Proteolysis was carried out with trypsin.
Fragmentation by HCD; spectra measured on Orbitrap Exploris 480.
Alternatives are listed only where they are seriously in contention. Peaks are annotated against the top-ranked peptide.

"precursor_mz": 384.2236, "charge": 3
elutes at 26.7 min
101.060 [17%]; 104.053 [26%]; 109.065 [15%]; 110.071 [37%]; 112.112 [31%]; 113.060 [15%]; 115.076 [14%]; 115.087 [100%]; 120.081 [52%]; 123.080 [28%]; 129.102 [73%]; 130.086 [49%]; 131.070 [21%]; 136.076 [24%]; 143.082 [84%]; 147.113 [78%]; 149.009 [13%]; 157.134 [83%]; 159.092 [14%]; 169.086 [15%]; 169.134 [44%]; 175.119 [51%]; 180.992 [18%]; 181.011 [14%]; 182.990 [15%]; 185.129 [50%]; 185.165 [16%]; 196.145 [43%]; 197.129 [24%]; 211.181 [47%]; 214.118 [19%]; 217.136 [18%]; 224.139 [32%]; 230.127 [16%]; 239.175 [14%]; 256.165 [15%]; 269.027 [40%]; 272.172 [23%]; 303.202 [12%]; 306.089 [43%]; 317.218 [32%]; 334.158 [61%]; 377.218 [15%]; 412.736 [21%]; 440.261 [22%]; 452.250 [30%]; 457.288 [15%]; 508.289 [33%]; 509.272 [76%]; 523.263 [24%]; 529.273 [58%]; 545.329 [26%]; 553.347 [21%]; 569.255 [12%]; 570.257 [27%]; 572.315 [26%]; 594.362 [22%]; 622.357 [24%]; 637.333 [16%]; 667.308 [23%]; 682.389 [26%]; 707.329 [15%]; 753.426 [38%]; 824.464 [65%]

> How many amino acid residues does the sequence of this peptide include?
A total of 12 residues.

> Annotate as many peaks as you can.
| m/z | ion |
|---|---|
| 147.113 | y1 +K |
| 303.202 | y3 +GV |
| 440.261 | y4 +H |
| 553.347 | y5 +I |
| 682.389 | y6 +E |
| 753.426 | y7 +A |
| 377.218 | y7++ |
| 824.464 | y8 +A |
| 412.736 | y8++ |
| 143.082 | b2 +AA |
| 214.118 | b3 +A |
| 129.102 | y1-H2O |
| 130.086 | y1-NH3 |
| 115.087 | a2 |
| 256.165 | internal AAL |
| 110.071 | Imm-H |

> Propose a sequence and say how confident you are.
* AAALAAEIHGVK (99%)

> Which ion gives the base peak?
Assignment for m/z 115.087: a2, i.e. the first 2 residues (AA), charge 1+, minus CO.